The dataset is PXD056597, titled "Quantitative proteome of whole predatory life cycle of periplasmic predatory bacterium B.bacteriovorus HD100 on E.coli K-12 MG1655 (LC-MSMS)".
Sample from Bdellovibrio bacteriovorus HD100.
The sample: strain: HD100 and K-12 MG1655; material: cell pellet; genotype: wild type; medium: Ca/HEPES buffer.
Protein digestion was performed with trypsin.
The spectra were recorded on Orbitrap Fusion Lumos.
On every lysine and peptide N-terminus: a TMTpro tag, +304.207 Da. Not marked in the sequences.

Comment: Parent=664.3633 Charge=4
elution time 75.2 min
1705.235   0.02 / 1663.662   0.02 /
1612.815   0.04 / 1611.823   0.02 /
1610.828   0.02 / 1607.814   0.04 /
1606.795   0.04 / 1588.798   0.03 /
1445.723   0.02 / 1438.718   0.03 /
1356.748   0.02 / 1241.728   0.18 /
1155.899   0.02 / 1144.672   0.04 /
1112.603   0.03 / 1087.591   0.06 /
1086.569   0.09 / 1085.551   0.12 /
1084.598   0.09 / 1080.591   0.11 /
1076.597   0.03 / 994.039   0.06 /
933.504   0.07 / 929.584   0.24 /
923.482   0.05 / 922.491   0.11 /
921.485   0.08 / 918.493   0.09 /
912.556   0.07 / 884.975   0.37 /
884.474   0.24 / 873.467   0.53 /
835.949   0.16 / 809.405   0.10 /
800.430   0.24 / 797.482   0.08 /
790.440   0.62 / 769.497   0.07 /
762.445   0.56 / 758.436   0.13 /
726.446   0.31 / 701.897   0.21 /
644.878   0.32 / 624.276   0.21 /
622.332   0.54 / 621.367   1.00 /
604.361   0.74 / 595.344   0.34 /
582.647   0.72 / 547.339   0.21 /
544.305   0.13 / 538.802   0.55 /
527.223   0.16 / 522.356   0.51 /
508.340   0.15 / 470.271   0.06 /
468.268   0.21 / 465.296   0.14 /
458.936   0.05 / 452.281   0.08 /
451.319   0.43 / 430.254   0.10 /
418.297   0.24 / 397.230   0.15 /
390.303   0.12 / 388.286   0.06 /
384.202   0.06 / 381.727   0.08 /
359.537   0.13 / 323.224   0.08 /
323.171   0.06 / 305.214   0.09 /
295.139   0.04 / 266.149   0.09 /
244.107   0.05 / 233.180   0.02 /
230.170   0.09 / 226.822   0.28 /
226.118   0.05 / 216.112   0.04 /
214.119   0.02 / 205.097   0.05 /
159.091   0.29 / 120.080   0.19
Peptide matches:
  IEGWPPAGWDPSQPPQKR | near certain, 99%
Modified residues: only the fixed ones; Precursor error: -0.8 ppm; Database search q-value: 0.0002; Neutral mass: 2653.424 Da
Assigned peaks:
imm W 159.09
internal-PAG 226.12
internal-PPA 266.15
tag ion 305.21
internal-QPP 323.17
a1 390.30
b1 418.30
y5²⁺ 465.30
internal-PAGWD 527.22
b2 547.34
b3 604.36
y8²⁺ 621.37
y14³⁺ 622.33
internal-PPAGWD 624.28
a4 762.45
b4 790.44
y11²⁺ 800.43
y12²⁺ 835.95
y13²⁺ 884.47
y13²⁺ 13C 884.98
y5-NH3 912.56
y5 929.58
b8 1112.60
y7 1144.67
y8 1241.73
y9 1356.75